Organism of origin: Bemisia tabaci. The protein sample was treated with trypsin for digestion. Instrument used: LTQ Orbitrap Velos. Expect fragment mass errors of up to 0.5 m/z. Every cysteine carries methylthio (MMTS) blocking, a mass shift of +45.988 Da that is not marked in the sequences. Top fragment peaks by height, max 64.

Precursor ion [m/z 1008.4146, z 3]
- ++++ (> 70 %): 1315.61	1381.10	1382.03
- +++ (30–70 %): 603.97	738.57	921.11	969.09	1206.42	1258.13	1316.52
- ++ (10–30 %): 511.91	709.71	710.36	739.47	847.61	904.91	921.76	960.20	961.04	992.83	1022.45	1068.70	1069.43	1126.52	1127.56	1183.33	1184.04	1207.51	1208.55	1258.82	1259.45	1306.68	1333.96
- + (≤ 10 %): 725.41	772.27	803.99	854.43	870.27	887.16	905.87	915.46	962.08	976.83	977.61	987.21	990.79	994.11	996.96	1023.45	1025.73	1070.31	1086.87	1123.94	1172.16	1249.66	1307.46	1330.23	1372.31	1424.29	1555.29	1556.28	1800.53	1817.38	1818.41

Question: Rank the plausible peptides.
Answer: CLMDCNDSIQDSMGPDPSPAEIQTHVK (almost certain, 99%)

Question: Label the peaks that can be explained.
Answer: 511.91: y9^2, 603.97: y17^3 or y11^2, 710.36: y13^2, 725.41: y6, 738.57: y14^2, 772.27: b6, 803.99: y15^2, 847.61: y16^2, 854.43: y7, 870.27: b7-NH3, 887.16: b7, 904.91: y17^2, 921.11: y25^3, 969.09: y18^2, 992.83: b18-H2O^2 or b18-NH3^2, 1022.45: y9, 1023.45: y9 M+1, 1025.73: y19^2, 1069.43: y20^2 or b9-H2O, 1126.52: y21^2, 1184.04: y22^2, 1206.42: b22^2 or y11, 1258.13: y23^2, 1306.68: y24-H2O^2, 1315.61: y24^2, 1330.23: b11, 1372.31: y25-H2O^2, 1381.10: y25^2, 1800.53: b16-NH3

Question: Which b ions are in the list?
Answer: b6, b7 and b11.

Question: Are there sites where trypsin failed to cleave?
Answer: No site was missed.

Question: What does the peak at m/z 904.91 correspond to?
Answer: The signal at m/z 904.91 is annotated y17^2: the last 17 residues (DSMGPDPSPAEIQTHVK), charge 2+.

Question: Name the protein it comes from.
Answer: Protein FAM136A (BEMITA_LOCUS13282, A0A9P0ANB6), residues 74 to 100.